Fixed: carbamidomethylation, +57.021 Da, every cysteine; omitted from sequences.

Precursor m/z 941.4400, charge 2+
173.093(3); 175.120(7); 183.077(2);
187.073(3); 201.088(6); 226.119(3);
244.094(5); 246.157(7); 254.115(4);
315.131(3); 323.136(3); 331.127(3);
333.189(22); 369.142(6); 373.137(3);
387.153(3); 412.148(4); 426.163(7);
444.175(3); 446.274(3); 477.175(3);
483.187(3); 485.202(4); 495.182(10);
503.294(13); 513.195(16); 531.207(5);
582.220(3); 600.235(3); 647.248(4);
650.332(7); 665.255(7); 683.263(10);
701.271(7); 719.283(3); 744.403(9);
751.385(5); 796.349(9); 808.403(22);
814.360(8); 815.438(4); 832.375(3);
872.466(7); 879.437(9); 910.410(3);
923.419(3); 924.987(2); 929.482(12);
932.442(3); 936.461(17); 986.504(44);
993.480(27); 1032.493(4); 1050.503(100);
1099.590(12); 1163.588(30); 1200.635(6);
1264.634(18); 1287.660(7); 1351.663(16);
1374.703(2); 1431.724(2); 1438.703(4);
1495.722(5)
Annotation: 175.120 [y1], 246.157 [y2], 333.189 [y3], 446.274 [y4], 503.294 [y5], 650.332 [y6], 751.385 [y7], 808.403 [y8], 879.437 [y9], 936.461 [y10], 993.480 [y11], 1050.503 [y12], 1163.588 [y13], 1264.634 [y14], 1351.663 [y15], 1438.703 [y16], 1495.722 [y17], 201.088 [b2], 387.153 [b4], 444.175 [b5], 531.207 [b6], 719.283 [b8], 832.375 [b9], 744.403 [y8-CH4SO], 815.438 [y9-CH4SO], 872.466 [y10-CH4SO], 929.482 [y11-CH4SO], 986.504 [y12-CH4SO], 1032.493 [y12-H2O], 1099.590 [y13-CH4SO], 1200.635 [y14-CH4SO], 1374.703 [y16-CH4SO], 1431.724 [y17-CH4SO], 183.077 [b2-H2O], 254.115 [b3-H2O], 369.142 [b4-H2O], 426.163 [b5-H2O], 513.195 [b6-H2O], 701.271 [b8-H2O], 814.360 [b9-H2O], 173.093 [a2], 187.073 [int. AD], 244.094 [int. ADG], 315.131 [int. AADG], 331.127 [int. ADGS]
Sequence: EAADGSSTLGGGAGTM(+15.99)GLSAR, confident
PTMs: oxidation on M16
Intensity explained: 86%
Backbone bonds with an ion: 18 of 20
Precursor neutral mass: 1880.865 Da

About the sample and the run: Sample from Homo sapiens. The fragmentation method was HCD.